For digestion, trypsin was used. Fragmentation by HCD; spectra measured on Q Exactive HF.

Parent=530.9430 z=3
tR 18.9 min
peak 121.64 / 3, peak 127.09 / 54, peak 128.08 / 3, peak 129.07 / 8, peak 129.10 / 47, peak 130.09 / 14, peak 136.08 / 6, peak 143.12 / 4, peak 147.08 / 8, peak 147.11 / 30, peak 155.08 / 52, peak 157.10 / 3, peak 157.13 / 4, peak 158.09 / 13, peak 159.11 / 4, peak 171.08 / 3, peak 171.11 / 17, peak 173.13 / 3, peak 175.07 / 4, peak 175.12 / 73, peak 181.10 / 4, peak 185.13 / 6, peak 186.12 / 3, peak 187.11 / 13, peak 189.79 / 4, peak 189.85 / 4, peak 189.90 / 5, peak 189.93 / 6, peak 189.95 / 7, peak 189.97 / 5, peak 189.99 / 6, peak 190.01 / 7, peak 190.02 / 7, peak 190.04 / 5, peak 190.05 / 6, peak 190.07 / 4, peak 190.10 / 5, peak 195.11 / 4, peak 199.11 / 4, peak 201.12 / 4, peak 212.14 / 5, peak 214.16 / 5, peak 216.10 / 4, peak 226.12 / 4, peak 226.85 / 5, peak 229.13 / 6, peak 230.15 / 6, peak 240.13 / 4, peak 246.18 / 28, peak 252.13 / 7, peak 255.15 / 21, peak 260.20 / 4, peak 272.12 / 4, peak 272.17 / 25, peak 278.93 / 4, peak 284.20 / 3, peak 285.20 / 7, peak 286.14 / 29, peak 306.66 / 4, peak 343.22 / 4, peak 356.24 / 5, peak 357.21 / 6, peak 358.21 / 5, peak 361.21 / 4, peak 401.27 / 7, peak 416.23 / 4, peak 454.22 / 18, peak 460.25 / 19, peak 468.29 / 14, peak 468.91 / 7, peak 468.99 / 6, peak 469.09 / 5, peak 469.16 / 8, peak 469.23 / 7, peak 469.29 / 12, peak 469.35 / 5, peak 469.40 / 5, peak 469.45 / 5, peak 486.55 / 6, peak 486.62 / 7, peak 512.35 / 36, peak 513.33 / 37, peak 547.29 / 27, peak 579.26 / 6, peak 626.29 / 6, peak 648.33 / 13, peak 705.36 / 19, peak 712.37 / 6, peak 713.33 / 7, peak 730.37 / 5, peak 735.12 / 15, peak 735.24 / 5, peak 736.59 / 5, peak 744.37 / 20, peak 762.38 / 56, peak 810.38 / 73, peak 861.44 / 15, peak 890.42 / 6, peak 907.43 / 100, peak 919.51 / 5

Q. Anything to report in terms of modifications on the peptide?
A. Modifications to report: none.

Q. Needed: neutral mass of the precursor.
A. Multiplying (m/z − 1.00728) by 3 gives a neutral mass of 1589.807 Da.

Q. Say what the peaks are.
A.
175.12	y1
272.17	y2
460.25	y4
547.29	y5
648.33	y6
705.36	y7
762.38	y8
861.44	y9
175.07	b2
730.37	b7
158.09	y1-17
255.15	y2-17
744.37	y8-18
712.37	b7-18
147.08	a2
216.10	int(GGT)
286.14	int(STP)
358.21	int(TKQ)

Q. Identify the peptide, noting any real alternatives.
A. SSTKQPTVGGTSSTPR
Confidence: 99%
Probable co-eluting peptide: GPPPSYGGSSR [z=2] - b2 155.08, b3 252.13, y6 626.29, b8 713.33, y8 810.38, y9 907.43